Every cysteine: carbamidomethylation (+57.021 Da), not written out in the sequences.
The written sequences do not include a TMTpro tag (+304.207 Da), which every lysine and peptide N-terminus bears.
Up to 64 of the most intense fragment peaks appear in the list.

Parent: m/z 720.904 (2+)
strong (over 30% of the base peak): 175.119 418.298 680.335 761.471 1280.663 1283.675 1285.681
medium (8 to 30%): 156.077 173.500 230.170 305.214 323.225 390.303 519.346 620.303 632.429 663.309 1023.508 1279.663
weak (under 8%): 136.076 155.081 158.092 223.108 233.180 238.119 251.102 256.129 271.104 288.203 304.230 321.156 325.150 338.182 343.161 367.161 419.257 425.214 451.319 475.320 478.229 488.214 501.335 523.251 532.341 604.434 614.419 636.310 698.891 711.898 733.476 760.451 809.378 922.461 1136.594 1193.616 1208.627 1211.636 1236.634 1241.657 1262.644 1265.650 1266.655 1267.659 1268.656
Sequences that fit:
- ITIEPGTSYR - 0.99
Chemical formula: C58[13C]7H106N14[15N]2O20
Theoretical neutral mass: 1439.7945 Da
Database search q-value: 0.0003
Precursor neutral mass: 1439.793 Da
Stretches of unproven order: P5-T7
Fragment assignments: 680.335 is y6; 175.119 is y1; 761.471 is b4; 418.298 is b1; 1023.508 is y9; 390.303 is a1; 305.214 is tag ion; 663.309 is y6-NH3; 519.346 is b2; 632.429 is b3; 922.461 is y8; 321.156 is y2-NH3; 809.378 is y7; 136.076 is imm(Y); 158.092 is y1-NH3; 238.119 is int PGT-H2O; 338.182 is y2; 425.214 is y3; 223.108 is int SY-CO; 343.161 is int PGTS; 256.129 is int PGT; 604.434 is a3; 733.476 is a4; 155.081 is int PG; 501.335 is b2-H2O; 614.419 is b3-H2O; 711.898 is precursor-H2O++; 251.102 is int SY

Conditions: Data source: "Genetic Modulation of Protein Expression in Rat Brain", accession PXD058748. Organism of origin: Rattus norvegicus. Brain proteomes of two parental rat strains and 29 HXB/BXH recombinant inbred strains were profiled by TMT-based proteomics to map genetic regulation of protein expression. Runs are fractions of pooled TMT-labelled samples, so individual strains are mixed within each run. Recorded for this sample: material: whole brain. For digestion, trypsin was used. The mass spectrometer used was Orbitrap Fusion, with HCD as the fragmentation method.